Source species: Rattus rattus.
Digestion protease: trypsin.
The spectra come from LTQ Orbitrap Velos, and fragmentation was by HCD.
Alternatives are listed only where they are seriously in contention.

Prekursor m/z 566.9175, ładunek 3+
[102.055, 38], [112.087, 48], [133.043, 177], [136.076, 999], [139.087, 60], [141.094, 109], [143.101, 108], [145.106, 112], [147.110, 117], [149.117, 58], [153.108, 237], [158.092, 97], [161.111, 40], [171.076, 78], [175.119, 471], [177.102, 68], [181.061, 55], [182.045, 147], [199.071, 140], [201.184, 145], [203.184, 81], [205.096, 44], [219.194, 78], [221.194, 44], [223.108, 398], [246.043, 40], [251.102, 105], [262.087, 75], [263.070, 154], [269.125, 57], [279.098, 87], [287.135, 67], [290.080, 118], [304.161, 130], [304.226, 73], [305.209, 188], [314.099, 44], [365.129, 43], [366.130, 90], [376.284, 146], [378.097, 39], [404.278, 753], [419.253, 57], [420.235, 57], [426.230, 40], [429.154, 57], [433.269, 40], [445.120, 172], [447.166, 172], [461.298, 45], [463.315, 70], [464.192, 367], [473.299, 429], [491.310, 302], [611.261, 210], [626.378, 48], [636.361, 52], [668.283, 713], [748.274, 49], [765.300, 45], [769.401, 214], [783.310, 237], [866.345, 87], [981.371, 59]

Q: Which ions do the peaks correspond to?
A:
175.119  y1
304.161  y2
464.192  y3
611.261  y4
668.283  y5
783.310  y6
404.278  b1
491.310  b2
769.401  b4
158.092  y1-NH3
287.135  y2-NH3
447.166  y3-NH3
765.300  y6-H2O
866.345  y7-CH4SO
981.371  y8-CH4SO
473.299  b2-H2O
636.361  b3-H2O
376.284  a1
463.315  a2
626.378  a3
177.102  GF-CO internal
205.096  GF internal
223.108  SY-CO internal
251.102  SY internal
262.087  C(cam)E-CO internal
263.070  DM(ox) internal
279.098  YD internal
290.080  C(cam)E internal
365.129  GFC(cam) internal
366.130  SYD internal
378.097  DM(ox)D internal
102.055  E immonium
112.087  R-NH3 immonium
133.043  C(cam) immonium
136.076  Y immonium
305.209  cleaved tag

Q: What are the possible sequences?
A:
* (itraq8)-VSYDM(ox)DGFC(cam)ER - 0.99

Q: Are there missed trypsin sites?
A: None were missed.

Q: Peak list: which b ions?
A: b1, b2 and b4.